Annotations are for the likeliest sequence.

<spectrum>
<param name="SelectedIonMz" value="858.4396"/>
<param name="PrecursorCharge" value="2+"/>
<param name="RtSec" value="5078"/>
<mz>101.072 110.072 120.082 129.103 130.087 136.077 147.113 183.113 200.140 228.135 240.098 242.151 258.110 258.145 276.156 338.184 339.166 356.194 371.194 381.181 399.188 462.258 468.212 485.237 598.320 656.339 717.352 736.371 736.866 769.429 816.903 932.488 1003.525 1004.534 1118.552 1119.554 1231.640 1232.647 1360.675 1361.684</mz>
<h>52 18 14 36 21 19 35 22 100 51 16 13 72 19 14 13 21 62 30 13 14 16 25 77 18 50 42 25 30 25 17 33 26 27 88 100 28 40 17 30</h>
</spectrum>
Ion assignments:
  147.113 y1
  276.156 y2
  462.258 y4
  656.339 y6
  769.429 y7
  932.488 y8
  1003.525 y9
  1118.552 y10
  1231.640 y11
  1360.675 y12
  228.135 b2
  356.194 b3
  485.237 b4
  598.320 b5
  129.103 y1-H2O
  130.087 y1-NH3
  258.145 y2-H2O
  338.184 b3-H2O
  339.166 b3-NH3
  468.212 b4-NH3
  200.140 a2
  240.098 int(QE-H2O)
  242.151 int(LQ)
  258.110 int(QE)
  371.194 int(LQE)
  101.072 Imm-Q
  110.072 Imm-H
  136.077 Imm-Y
  1004.534 y9 iso1
  1119.554 y10 iso1
  1232.647 y11 iso1
Sequence: NLQEIN[+0.9840]AYIGHSVEK (confidence 99%)
Modified residues: deamidation on N6
Calculated monoisotopic mass: 1714.8526 Da
Source protein: Cytochrome P450 2B6 (CYP2B6, P20813)
Protein positions: 237-251
Protein's organism: Homo sapiens
Measured neutral mass: 1714.865 Da
Residues whose order the peaks leave open: N1-L2, G10-H11, S12-V13

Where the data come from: Sample origin: Homo sapiens. Conditions of this sample: method: Q Exactive, LC-MS/MS. Digestion of the proteins employed trypsin. The experiment used HCD for fragmentation.